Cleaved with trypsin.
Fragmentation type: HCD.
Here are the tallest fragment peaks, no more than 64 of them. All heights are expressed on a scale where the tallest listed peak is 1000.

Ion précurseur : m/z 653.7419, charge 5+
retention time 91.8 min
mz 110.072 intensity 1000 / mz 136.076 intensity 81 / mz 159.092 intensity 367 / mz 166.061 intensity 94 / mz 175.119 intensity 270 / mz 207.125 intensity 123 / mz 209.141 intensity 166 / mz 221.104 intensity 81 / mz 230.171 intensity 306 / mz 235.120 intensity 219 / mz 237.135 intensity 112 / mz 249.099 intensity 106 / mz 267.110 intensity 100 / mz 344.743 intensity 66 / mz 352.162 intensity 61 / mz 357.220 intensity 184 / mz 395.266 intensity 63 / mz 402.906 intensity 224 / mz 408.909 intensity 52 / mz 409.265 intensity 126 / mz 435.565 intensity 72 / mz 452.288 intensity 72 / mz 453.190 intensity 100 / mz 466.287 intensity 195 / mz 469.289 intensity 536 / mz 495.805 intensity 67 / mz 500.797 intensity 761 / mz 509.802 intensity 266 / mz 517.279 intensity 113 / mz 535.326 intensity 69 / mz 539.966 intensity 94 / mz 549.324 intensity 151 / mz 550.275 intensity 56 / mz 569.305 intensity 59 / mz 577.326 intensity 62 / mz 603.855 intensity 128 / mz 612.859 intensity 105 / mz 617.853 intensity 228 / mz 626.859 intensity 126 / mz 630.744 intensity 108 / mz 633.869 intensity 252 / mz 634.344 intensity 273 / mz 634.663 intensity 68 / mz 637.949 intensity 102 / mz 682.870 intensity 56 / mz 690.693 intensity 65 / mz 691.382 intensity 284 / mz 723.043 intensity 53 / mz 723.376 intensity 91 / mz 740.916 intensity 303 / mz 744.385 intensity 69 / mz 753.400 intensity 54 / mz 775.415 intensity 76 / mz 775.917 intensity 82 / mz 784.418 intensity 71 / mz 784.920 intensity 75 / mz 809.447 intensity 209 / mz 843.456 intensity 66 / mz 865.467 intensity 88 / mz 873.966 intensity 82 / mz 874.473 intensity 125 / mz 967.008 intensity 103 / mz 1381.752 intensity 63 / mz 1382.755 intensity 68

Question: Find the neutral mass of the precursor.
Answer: That works out to 3263.673 Da: (m/z − 1.00728) × 5.

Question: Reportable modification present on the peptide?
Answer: Yes, report a TMT 6/10/11-plex tag on the N-terminus, a TMT 6/10/11-plex tag on K2, phosphorylation on S5 and a TMT 6/10/11-plex tag on K18.

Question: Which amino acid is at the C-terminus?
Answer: Arginine, i.e. R.

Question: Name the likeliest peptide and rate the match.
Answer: [TMT6plex]-TK[TMT6plex]ENS[Phospho]PHWEHVDLTDIYK[TMT6plex]ER, firm

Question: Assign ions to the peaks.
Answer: 175.119 y_1; 469.289 y_5²⁺; 577.326 y_7²⁺; 633.869 y_8²⁺; 1381.752 y_9; 691.382 y_9²⁺; 740.916 y_10²⁺; 809.447 y_11²⁺; 539.966 y_11³⁺; 873.966 y_12²⁺; 967.008 y_13²⁺; 690.693 y_14³⁺; 723.043 y_15³⁺; 344.743 b_2²⁺; 409.265 b_3²⁺; 466.287 b_4²⁺; 682.870 y_9-NH3²⁺; 500.797 b_5-H3PO4²⁺; 549.324 b_6-H3PO4²⁺; 617.853 b_7-H3PO4²⁺; 775.415 b_9-H3PO4²⁺; 207.125 int PH-CO; 209.141 int HV-CO; 235.120 int PH; 237.135 int HV; 249.099 int EH-H2O; 267.110 int EH; 352.162 int HVD; 453.190 int HWE; 110.072 imm H; 136.076 imm Y; 159.092 imm W; 230.171 whole tag; 723.376 y_15³⁺+i; 775.917 b_9-H3PO4²⁺+i; 874.473 y_12²⁺+i; 1382.755 y_9+i

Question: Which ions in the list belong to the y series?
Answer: y1, y5, y7, y8, y9, y10, y11, y12, y13, y14 and y15.

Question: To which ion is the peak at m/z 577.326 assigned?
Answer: m/z 577.326 corresponds to y_7²⁺, i.e. the last 7 residues (TDIYKER), charge 2+.